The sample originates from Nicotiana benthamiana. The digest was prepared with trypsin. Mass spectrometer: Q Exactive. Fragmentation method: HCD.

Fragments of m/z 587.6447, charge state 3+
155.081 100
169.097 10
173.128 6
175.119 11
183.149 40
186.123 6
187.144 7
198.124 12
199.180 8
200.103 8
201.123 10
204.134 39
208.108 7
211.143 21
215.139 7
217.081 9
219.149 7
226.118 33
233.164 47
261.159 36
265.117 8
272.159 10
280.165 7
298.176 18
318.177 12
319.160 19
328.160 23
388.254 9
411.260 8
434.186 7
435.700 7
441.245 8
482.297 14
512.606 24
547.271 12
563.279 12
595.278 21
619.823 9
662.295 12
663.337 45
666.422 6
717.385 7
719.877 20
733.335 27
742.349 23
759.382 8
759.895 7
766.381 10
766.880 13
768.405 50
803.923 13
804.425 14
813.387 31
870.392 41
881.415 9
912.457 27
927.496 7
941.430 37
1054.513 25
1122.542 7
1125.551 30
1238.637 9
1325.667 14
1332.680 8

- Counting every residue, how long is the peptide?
  Residues: 18.

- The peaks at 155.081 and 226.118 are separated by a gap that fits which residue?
  gap=71.037; residue=alanine (A); residue mass=71.037

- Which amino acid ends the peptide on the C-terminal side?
  It is lysine (K).

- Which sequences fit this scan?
  #1 GPAPLSLALAHADIDDGK	99%

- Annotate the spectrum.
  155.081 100 b_2
169.097 10 PA internal
173.128 6 LS-CO internal
175.119 11 none
183.149 40 PL-CO internal
186.123 6 y_2-H2O
187.144 7 none
198.124 12 a_3
199.180 8 none
200.103 8 none
201.123 10 LS internal
204.134 39 y_2
208.108 7 b_3-H2O
211.143 21 PL internal
215.139 7 none
217.081 9 none
219.149 7 none
226.118 33 b_3
233.164 47 none
261.159 36 none
265.117 8 none
272.159 10 SLA internal
280.165 7 PLS-H2O internal
298.176 18 PLS internal
318.177 12 none
319.160 19 y_3
328.160 23 none
388.254 9 none
411.260 8 PLSL internal
434.186 7 y_4
435.700 7 y_8 2+
441.245 8 none
482.297 14 PLSLA internal
512.606 24 y_15 3+
547.271 12 y_5
563.279 12 y_11 2+
595.278 21 none
619.823 9 y_12 2+
662.295 12 y_6
663.337 45 y_13 2+
666.422 6 none
717.385 7 none
719.877 20 y_14 2+
733.335 27 y_7
742.349 23 none
759.382 8 none
759.895 7 y_15-NH3 2+
766.381 10 none
766.880 13 none
768.405 50 y_15 2+
803.923 13 y_16 2+
804.425 14 y_16 2+ isotope
813.387 31 none
870.392 41 y_8
881.415 9 none
912.457 27 none
927.496 7 none
941.430 37 y_9
1054.513 25 y_10
1122.542 7 none
1125.551 30 y_11
1238.637 9 y_12
1325.667 14 y_13
1332.680 8 none